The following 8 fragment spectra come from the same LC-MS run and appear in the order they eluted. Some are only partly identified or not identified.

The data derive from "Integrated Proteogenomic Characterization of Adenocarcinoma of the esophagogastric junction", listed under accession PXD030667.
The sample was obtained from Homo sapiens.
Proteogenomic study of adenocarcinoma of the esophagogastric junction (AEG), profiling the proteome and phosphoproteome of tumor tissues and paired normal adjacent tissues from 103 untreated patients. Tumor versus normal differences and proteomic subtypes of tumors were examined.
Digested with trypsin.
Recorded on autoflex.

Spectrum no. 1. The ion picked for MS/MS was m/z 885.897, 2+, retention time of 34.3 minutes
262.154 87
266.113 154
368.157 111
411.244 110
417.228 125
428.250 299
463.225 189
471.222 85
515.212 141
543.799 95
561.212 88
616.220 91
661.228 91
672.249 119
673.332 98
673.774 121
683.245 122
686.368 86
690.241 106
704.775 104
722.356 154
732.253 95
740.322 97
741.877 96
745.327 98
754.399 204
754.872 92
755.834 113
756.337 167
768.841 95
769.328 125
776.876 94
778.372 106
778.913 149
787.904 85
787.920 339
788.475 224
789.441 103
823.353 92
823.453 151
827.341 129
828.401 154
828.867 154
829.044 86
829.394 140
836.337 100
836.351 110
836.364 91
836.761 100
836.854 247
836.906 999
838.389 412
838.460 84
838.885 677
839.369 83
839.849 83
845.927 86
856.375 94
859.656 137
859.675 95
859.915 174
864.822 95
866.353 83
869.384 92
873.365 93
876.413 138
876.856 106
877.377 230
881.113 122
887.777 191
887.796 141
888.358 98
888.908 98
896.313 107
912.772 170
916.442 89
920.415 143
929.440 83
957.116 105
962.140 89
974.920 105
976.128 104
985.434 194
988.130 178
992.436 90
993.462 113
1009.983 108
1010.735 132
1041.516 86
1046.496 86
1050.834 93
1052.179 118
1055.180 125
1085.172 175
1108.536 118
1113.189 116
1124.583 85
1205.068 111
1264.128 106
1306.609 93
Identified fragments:
| m/z | ion |
|---|---|
| 836.906 | precursor-H3PO4++ |
| 877.377 | precursor-NH3++ |
| 756.337 | y13++ iso1 |
| 920.415 | y8 |
| 417.228 | b3 |
| 755.834 | y13++ |
| 262.154 | y2 |
Ranked matches:
  YPRPAS[+79.9663]VPPS[+79.9663]PSLSR (35%)
  YPRPAS[+79.9663]VPPSPS[+79.9663]LSR (20%)
  YPRPASVPPS[+79.9663]PS[+79.9663]LSR (15%)
  YPRPAS[+79.9663]VPPSPSLS[+79.9663]R (10%)

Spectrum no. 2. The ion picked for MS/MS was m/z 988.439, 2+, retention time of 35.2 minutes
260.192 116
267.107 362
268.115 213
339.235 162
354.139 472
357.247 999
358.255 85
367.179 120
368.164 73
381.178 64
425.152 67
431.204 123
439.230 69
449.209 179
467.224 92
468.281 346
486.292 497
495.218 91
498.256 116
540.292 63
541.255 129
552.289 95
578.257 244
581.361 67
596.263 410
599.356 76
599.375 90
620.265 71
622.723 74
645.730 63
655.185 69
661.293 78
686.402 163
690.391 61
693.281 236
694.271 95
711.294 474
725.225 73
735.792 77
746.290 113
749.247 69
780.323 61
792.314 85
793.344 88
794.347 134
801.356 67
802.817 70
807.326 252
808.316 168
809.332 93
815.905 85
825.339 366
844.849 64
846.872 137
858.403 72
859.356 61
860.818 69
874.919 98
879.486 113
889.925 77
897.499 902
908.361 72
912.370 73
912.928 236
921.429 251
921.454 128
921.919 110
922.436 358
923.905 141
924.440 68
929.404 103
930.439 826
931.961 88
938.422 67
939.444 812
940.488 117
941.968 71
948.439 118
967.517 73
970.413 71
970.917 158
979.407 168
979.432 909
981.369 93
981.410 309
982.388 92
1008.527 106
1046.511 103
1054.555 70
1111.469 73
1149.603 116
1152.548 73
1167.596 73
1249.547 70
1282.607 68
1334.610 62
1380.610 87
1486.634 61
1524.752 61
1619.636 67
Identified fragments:
| m/z | ion |
|---|---|
| 357.247 | y3 |
| 979.432 | precursor-H2O++ |
| 897.499 | y8 |
| 939.444 | precursor-H3PO4++ |
| 486.292 | y4 |
| 711.294 | b6 |
| 354.139 | b3 |
| 596.263 | b5 |
| 825.339 | b7 |
| 267.107 | b2 |
| 468.281 | y4-H2O |
| 981.410 | b9-H3PO4 |
| 807.326 | b7-H2O |
| 578.257 | b5-H2O |
| 693.281 | b6-H2O |
| 449.209 | b4-H2O |
| 808.316 | b7-NH3 |
| 686.402 | y6 |
| 339.235 | y3-H2O |
| 923.905 | y16++ |
| 846.872 | y15-NH3++ |
| 260.192 | y2 |
| 879.486 | y8-H2O |
| 1046.511 | y9-H2O |
| 874.919 | y16-H3PO4++ |
| 467.224 | b4 |
| 599.375 | y5 |
| 1380.610 | y12 |
| 912.370 | b8 |
| 1167.596 | y11-H3PO4 |
| 439.230 | a4 |
| 1282.607 | y12-H3PO4 |
| 581.361 | y5-H2O |
| 1619.636 | b14 |
| 645.730 | b11++ |
| 1524.752 | y14-H3PO4 |
Ranked matches:
  EHSLEDNSS[+79.9663]PNSLEPLK (95%)
Share of listed intensity explained: 58%; Bonds covered: 14 of 16

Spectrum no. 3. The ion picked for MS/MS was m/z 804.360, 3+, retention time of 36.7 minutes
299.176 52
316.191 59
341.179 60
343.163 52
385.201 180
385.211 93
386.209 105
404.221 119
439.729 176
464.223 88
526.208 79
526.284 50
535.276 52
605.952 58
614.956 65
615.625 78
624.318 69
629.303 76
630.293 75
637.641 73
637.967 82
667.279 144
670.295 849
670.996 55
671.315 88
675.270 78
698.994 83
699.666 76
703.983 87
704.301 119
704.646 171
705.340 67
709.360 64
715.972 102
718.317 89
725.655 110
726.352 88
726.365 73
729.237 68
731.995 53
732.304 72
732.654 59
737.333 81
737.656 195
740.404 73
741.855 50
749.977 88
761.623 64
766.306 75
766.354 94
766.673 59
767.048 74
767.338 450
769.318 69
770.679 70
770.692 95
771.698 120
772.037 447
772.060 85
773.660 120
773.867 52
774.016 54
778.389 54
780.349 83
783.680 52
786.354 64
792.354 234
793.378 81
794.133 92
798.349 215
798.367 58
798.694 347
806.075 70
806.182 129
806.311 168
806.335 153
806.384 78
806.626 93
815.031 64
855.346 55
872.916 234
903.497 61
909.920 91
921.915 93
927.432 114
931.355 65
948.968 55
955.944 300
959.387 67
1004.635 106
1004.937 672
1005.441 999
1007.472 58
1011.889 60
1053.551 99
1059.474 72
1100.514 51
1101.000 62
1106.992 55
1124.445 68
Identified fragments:
| m/z | ion |
|---|---|
| 1005.441 | y17++ iso1 |
| 1004.937 | y17++ |
| 798.694 | precursor-NH3+++ |
| 955.944 | y17-H3PO4++ |
| 872.916 | y15++ |
| 439.729 | y7++ |
| 385.211 | b4-H2O |
| 703.983 | y18+++ |
| 630.293 | y10++ |
| 705.340 | y5-NH3 |
| 766.673 | y20+++ |
| 798.367 | precursor-H2O+++ |
| 773.867 | y13++ |
| 1100.514 | y20-H3PO4++ |
Ranked matches:
  LSTTPS[+79.9663]PTSSLHEDGVEDFRR (90%)
Share of listed intensity explained: 27%; Bonds covered: 7 of 20

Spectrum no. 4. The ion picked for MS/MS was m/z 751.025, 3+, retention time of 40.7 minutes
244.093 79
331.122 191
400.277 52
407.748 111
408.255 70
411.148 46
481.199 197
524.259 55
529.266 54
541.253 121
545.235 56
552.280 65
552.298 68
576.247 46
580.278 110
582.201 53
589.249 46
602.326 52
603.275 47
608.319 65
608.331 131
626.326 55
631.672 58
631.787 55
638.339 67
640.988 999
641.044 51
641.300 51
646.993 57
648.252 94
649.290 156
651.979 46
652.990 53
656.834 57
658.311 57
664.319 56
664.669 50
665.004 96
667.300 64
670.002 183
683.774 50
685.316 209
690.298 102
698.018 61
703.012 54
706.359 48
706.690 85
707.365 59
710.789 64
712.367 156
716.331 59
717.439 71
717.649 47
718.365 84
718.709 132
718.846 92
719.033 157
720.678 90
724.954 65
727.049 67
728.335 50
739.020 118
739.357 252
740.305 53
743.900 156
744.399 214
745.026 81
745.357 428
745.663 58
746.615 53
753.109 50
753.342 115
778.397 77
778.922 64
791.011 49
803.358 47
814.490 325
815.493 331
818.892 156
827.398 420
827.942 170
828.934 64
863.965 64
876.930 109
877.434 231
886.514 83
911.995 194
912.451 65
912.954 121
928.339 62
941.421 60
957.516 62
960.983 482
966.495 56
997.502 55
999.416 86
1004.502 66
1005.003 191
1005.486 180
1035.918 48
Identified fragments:
| m/z | ion |
|---|---|
| 640.988 | y18+++ |
| 960.983 | y18++ |
| 745.357 | precursor-NH3+++ |
| 827.398 | y15++ |
| 815.493 | y7 iso1 |
| 814.490 | y7 |
| 744.399 | y14++ iso1 |
| 481.199 | b5-H2O |
| 911.995 | y18-H3PO4++ |
| 331.122 | b3 |
| 670.002 | y19+++ |
| 827.942 | y16-H3PO4++ |
| 818.892 | y15-NH3++ |
| 743.900 | y14++ |
| 912.954 | y17++ iso1 |
| 407.748 | y7++ |
| 876.930 | y16++ |
| 718.365 | precursor-H3PO4+++ |
| 745.026 | precursor-H2O+++ |
| 244.093 | b2 |
| 717.439 | y6 |
| 1004.502 | y19++ |
| 912.451 | y17++ |
| 667.300 | b7-H3PO4 |
| 411.148 | b4-NH3 |
Ranked matches:
  ENSPAVS[+79.9663]PTTNSTAPFGLKPR (80%)

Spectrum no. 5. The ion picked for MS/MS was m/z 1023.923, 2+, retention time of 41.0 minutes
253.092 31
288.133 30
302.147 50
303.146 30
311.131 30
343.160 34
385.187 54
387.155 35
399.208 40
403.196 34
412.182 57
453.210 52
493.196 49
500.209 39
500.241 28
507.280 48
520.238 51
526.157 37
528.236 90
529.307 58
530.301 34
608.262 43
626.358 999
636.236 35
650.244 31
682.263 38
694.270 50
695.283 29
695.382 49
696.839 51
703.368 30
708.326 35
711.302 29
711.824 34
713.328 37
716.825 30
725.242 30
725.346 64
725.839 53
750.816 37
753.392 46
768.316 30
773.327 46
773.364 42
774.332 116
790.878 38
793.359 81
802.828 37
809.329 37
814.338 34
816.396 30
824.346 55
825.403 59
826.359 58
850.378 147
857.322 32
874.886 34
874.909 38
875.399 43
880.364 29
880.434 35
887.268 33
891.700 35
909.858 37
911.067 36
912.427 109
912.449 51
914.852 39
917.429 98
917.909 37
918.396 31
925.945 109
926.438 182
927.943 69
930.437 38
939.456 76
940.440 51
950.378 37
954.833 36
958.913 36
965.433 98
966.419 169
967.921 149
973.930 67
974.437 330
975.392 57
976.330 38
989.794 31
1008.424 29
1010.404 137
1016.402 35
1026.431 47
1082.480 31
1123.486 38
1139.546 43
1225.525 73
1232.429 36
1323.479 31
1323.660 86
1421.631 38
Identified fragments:
| m/z | ion |
|---|---|
| 626.358 | y6 |
| 850.378 | y8 |
| 1010.404 | y9 |
| 774.332 | y15-H3PO4++ |
| 912.427 | y9-H3PO4 |
| 528.236 | b6-H3PO4 |
| 1323.660 | y13-H3PO4 |
| 793.359 | y7 |
| 939.456 | b10-H3PO4 |
| 529.307 | y5 |
| 826.359 | b9-H3PO4 |
| 695.382 | y7-H3PO4 |
| 1139.546 | y11-H3PO4 |
| 914.852 | y17-NH3++ |
| 1123.486 | y10 |
| 1421.631 | y13 |
| 917.909 | y18-H3PO4++ |
| 1323.479 | b13-H3PO4 |
| 711.302 | y13++ |
Ranked matches:
  NSSLGS[+79.9663]PSNLC[+57.0215]GS[+79.9663]PPGSIR (80%)
  NSS[+79.9663]LGSPSNLC[+57.0215]GS[+79.9663]PPGSIR (10%)
  NS[+79.9663]SLGSPSNLC[+57.0215]GS[+79.9663]PPGSIR (10%)

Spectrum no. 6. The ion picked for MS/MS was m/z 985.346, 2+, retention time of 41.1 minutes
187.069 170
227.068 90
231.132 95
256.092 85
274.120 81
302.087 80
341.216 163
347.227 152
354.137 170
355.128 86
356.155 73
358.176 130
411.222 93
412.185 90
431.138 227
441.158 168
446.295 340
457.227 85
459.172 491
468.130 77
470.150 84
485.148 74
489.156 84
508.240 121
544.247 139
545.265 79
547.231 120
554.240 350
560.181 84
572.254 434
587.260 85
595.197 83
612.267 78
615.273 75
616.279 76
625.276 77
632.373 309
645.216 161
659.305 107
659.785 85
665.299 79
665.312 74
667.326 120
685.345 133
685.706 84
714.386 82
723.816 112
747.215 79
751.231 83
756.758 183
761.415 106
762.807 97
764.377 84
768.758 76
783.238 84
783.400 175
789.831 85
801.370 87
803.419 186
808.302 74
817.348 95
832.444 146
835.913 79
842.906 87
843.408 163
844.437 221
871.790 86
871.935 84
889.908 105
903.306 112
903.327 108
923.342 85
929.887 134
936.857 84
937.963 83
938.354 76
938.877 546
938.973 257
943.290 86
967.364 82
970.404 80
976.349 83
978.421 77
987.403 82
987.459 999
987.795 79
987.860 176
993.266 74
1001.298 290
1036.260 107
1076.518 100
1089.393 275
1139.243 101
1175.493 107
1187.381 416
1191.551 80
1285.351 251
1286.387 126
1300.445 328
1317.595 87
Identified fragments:
| m/z | ion |
|---|---|
| 459.172 | b4 |
| 572.254 | b5 |
| 1187.381 | y11-H3PO4 |
| 554.240 | b5-H2O |
| 1300.445 | y12-H3PO4 |
| 1001.298 | y9-H3PO4 |
| 1285.351 | y11 |
| 441.158 | b4-H2O |
| 645.216 | y5 |
| 685.345 | b6 |
| 667.326 | b6-H2O |
| 547.231 | y5-H3PO4 |
| 457.227 | internal-DDIL |
| 976.349 | precursor-H2O++ |
Ranked matches:
  EVDDILGEGS[+79.9663]DDSDS[+79.9663]EK (50%)
  EVDDILGEGS[+79.9663]DDS[+79.9663]DSEK (40%)

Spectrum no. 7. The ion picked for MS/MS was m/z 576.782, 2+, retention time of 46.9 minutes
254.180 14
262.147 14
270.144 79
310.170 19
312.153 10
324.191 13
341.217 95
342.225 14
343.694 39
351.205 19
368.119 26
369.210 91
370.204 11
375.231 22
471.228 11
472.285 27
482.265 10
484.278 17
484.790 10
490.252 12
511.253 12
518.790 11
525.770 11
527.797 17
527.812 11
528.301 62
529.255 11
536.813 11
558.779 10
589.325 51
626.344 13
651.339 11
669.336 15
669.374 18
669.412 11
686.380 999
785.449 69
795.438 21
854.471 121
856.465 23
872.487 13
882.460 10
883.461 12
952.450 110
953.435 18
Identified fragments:
| m/z | ion |
|---|---|
| 686.380 | y6 |
| 854.471 | y8-H3PO4 |
| 952.450 | y8 |
| 369.210 | b4-H3PO4 |
| 270.144 | b3-H3PO4 |
| 785.449 | y7 |
| 589.325 | y5 |
| 343.694 | y6++ |
| 368.119 | b3 |
| 375.231 | y3 |
| 484.278 | y9-H3PO4++ |
| 527.797 | precursor-H3PO4++ |
| 262.147 | y2 |
| 490.252 | y4 |
| 312.153 | internal-PVD |
Ranked matches:
  SLS[+79.9663]VPVDLSR (98%)
Share of listed intensity explained: 75%; Bonds covered: 7 of 9

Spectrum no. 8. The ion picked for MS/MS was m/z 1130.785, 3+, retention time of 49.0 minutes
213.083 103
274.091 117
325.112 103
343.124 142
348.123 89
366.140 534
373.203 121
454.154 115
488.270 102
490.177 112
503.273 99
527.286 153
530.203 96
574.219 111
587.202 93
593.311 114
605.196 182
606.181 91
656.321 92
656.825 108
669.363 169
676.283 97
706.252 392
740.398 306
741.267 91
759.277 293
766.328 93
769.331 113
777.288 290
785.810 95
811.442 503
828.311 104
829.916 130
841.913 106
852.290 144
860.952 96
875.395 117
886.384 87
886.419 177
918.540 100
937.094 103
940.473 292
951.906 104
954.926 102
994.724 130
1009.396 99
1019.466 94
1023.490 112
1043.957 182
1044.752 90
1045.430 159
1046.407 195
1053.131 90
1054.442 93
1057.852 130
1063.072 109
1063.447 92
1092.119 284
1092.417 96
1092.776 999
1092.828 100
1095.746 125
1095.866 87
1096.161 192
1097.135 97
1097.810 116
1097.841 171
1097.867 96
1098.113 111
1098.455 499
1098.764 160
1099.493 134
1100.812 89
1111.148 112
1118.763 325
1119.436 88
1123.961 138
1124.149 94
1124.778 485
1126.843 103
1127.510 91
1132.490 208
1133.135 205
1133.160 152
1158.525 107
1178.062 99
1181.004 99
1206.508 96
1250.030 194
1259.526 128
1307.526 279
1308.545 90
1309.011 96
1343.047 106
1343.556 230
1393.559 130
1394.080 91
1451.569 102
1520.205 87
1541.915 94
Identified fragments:
| m/z | ion |
|---|---|
| 811.442 | y8 |
| 1124.778 | precursor-H2O+++ |
| 706.252 | b7 |
| 740.398 | y7 |
| 759.277 | b8-H2O |
| 940.473 | y9 |
| 777.288 | b8 |
| 1307.526 | y23++ |
| 1343.556 | y24++ iso1 |
| 1046.407 | b11-H3PO4 |
| 605.196 | b6 |
| 1043.957 | y19++ |
| 886.419 | y16++ |
| 669.363 | y6 |
| 527.286 | y10++ |
| 343.124 | b4-H2O |
| 1123.961 | y20++ |
| 1393.559 | y25++ |
| 490.177 | b5 |
| 1098.113 | precursor-H3PO4+++ |
| 656.825 | y12++ iso1 |
| 1343.047 | y24++ |
| 587.202 | b6-H2O |
| 656.321 | y12++ |
Ranked matches:
  DGSTEDTASS[+79.9663]LC[+57.0215]GEEDTEDEELEAAASHLNK (60%)
  DGSTEDTAS[+79.9663]SLC[+57.0215]GEEDTEDEELEAAASHLNK (25%)